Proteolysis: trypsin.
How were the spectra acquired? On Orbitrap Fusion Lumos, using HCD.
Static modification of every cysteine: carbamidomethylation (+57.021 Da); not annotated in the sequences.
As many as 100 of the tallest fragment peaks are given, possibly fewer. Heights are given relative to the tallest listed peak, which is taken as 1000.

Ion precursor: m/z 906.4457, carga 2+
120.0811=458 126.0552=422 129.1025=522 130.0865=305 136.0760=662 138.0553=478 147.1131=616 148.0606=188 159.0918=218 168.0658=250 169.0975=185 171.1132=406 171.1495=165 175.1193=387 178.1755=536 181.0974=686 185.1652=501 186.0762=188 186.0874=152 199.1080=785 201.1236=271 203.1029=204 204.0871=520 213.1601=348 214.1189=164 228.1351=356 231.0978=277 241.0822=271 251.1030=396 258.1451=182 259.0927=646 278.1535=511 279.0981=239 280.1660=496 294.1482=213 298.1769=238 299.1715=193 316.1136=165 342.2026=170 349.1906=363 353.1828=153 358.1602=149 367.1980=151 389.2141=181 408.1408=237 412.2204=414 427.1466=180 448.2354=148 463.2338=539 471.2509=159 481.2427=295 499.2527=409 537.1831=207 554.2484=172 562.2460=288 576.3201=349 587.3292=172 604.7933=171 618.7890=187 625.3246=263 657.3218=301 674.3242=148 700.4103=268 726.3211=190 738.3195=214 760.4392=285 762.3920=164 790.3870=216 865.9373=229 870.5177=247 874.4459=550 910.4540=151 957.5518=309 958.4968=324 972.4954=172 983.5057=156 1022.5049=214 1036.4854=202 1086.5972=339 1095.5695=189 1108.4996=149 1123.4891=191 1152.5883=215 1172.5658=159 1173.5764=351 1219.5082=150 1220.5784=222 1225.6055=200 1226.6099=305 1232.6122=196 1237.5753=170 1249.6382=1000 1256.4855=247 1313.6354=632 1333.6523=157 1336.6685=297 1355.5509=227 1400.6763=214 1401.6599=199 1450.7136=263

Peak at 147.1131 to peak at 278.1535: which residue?
The residue matching the gap of 131.0404 is methionine (M), residue mass 131.0405.

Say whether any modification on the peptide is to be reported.
Yes, specifically oxidation on M9.

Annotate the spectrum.
147.1131 y1 +K, 278.1535 y2 +M, 349.1906 y3 +A, 463.2338 y4 +N, 576.3201 y5 +L, 760.4392 y7 +AI, 1022.5049 y9 +M[Oxidation]D, 1313.6354 y12 +PGH, 657.3218 y12++, 1400.6763 y13 +S, 199.1080 b2 +PT, 298.1769 b3 +V, 412.2204 b4 +N, 499.2527 b5 +S, 790.3870 b8 +PGH, 1123.4891 b11 +M[Oxidation]DA, 562.2460 b11++, 618.7890 b12++ +I, 129.1025 y1-H2O, 130.0865 y1-NH3, 1095.5695 y10-CH4SO, 1152.5883 y11-CH4SO, 1249.6382 y12-CH4SO, 625.3246 y12-CH4SO++, 1336.6685 y13-CH4SO, 1450.7136 y14-CH4SO, 181.0974 b2-H2O, 280.1660 b3-H2O, 481.2427 b5-H2O, 1172.5658 b12-CH4SO, 171.1132 a2, 762.3920 a8, 874.4459 precursor-CH4SO++, 299.1715 int. LNA

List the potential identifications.
PTVNSPGHM[Oxidation]DAILNAMK, probability 99%

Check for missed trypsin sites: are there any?
None present.

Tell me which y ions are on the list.
y1, y2, y3, y4, y5, y7, y9, y12 and y13.

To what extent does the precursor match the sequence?
Calculation gives m/z 906.4426, hence an error of +3.5 ppm.

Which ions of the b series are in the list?
b2, b3, b4, b5, b8, b11 and b12.